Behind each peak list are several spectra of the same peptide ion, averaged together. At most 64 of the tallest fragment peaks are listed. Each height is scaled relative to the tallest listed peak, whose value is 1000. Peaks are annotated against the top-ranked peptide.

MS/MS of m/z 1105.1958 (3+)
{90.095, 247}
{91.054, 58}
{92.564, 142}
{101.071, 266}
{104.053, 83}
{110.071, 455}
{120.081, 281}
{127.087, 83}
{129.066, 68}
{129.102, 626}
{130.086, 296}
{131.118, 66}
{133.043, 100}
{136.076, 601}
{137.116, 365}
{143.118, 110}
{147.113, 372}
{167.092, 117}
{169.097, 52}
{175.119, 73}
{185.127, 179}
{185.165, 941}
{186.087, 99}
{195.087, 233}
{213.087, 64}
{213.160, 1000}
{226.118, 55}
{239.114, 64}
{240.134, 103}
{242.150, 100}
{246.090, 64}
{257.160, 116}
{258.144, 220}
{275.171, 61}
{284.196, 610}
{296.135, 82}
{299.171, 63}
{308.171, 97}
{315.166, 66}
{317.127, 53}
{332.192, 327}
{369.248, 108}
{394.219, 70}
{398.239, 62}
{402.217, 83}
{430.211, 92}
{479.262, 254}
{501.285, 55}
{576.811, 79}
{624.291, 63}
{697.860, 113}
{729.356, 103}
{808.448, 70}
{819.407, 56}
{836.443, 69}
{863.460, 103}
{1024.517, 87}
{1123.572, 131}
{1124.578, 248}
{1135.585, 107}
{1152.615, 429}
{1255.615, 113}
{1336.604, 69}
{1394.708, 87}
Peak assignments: 101.071 immonium Q, 104.053 immonium M, 110.071 immonium H, 120.081 immonium F, 129.102 y1-H2O, 130.086 y1-NH3, 133.043 immonium C(cam), 136.076 immonium Y, 147.113 y1, 167.092 GH-CO internal, 169.097 PA internal, 185.165 a2, 186.087 GQ internal, 195.087 GH internal, 213.160 b2, 226.118 QP internal, 239.114 HT internal, 240.134 y4²⁺, 246.090 MGG internal, 257.160 y2-H2O, 258.144 y2-NH3, 275.171 y2, 284.196 b3, 296.135 GHT internal, 308.171 IGH internal, 315.166 y3-NH3, 317.127 AMGG internal, 332.192 y3, 479.262 y4, 576.811 y10²⁺, 697.860 y12²⁺, 729.356 y6, 808.448 a9, 819.407 y14²⁺, 836.443 b9, 1024.517 b11, 1135.585 y10-NH3, 1152.615 y10, 1394.708 y12
Proposed peptides:
* LVAMGGIGHTSC[Carbamidomethyl]LYTDQDNQPARVSYFGQK 90%
Mods: carbamidomethylation on C12; Formula: C143H221N41O46S2; Matched intensity: 76%; Order not shown by the fragments: L1-V2, M4-H9, T10-S11, C12-D16, Q17-D18, N19-Q20, P21-V24, S25-Y26

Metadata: The sample analysed here came from Escherichia coli. Precursors were fragmented using HCD.